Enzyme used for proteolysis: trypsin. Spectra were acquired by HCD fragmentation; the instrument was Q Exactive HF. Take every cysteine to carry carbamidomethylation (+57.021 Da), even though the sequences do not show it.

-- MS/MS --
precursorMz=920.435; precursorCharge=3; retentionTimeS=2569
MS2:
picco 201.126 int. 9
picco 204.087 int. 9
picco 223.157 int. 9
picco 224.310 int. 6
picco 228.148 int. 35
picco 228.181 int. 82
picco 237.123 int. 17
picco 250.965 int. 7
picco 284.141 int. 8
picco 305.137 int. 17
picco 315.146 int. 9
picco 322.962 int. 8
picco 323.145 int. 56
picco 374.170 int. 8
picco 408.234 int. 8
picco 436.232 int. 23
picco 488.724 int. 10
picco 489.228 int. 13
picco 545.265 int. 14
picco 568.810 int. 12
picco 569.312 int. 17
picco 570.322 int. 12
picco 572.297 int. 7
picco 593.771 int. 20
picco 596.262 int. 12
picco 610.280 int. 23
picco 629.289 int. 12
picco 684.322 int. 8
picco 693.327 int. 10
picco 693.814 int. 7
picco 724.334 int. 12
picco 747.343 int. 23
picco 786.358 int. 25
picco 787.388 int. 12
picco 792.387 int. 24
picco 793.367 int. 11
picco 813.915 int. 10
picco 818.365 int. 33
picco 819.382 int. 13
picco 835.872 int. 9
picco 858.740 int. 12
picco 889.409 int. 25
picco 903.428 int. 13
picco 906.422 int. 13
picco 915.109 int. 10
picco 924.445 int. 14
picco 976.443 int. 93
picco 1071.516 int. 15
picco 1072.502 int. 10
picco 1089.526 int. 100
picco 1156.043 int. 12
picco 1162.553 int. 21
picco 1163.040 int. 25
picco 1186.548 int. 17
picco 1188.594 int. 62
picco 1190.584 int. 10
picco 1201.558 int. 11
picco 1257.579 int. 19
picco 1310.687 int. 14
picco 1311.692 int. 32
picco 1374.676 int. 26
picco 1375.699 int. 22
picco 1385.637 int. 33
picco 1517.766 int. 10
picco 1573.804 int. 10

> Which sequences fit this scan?
GQHICGASLFDAQWVISAAHCFQR (almost certain)

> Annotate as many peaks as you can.
201.126 int(SL), 305.137 b3-H2O, 315.146 int(QW), 323.145 b3, 374.170 y5²⁺, 408.234 a4, 436.232 b4, 488.724 y8²⁺, 545.265 y9²⁺, 593.771 b11²⁺, 596.262 b5, 610.280 y4, 629.289 b12²⁺, 684.322 b13-H2O²⁺, 693.327 b13²⁺, 747.343 y5, 786.358 b14²⁺, 787.388 y13²⁺, 818.365 y6, 858.740 y22³⁺, 889.409 y7, 906.422 b9-H2O, 924.445 b9, 976.443 y8, 1071.516 b10, 1072.502 y9-NH3, 1089.526 y9, 1162.553 y20²⁺, 1186.548 b11, 1188.594 y10, 1257.579 b12, 1374.676 y11, 1385.637 b13